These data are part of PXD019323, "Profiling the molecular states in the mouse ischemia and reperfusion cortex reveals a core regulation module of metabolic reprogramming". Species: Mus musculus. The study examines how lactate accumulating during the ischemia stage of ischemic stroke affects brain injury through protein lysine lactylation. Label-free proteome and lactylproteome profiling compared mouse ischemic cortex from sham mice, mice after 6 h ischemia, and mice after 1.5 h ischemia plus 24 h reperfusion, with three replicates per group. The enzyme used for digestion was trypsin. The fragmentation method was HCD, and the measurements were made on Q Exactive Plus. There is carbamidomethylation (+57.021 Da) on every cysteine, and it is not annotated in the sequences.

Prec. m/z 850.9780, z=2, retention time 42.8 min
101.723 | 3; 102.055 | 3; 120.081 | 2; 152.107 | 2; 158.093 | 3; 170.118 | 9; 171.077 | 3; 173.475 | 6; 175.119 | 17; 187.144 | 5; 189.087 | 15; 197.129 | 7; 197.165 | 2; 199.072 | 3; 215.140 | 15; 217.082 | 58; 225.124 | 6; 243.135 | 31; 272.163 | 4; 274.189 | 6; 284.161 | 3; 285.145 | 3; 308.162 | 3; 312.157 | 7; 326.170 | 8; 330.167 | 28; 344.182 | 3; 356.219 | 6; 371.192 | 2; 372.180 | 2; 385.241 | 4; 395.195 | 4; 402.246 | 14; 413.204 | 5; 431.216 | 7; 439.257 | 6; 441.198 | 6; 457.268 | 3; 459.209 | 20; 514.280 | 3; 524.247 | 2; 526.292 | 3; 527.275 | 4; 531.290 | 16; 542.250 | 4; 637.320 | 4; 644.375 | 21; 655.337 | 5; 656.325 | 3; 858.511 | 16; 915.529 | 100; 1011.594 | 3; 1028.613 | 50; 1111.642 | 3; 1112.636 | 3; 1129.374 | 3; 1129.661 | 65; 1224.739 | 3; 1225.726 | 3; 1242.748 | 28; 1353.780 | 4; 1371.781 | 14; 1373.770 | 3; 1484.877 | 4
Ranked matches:
#1 SELELTLGK[+86.0368]LEQVR	0.90
Chemical formula: C74H129N19O26
Error: +3.4 ppm
Backbone bonds with an ion: 12 of 13
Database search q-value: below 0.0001
Taxon: Mus musculus
Fragment assignments:
175.119 y1
274.189 y2
402.246 y3
531.290 y4
644.375 y5
858.511 y6
915.529 y7
1028.613 y8
1129.661 y9
1242.748 y10
1371.781 y11
1484.877 y12
217.082 b2
330.167 b3
459.209 b4
158.093 y1-NH3
1011.594 y8-NH3
1111.642 y9-H2O
1112.636 y9-NH3
1224.739 y10-H2O
1225.726 y10-NH3
1353.780 y11-H2O
199.072 b2-H2O
312.157 b3-H2O
441.198 b4-H2O
655.337 b6-H2O
189.087 a2
431.216 a4
187.144 LT-CO internal
197.129 LT-H2O internal
215.140 LT internal
225.124 EL-H2O internal
243.135 EL internal
272.163 GK[+86.0368] internal
326.170 ELT-H2O internal
344.182 ELT internal
356.219 LEL internal
371.192 LEQ internal
372.180 ELE internal
439.257 K[+86.0368]LE-H2O internal
457.268 K[+86.0368]LE internal
102.055 imm E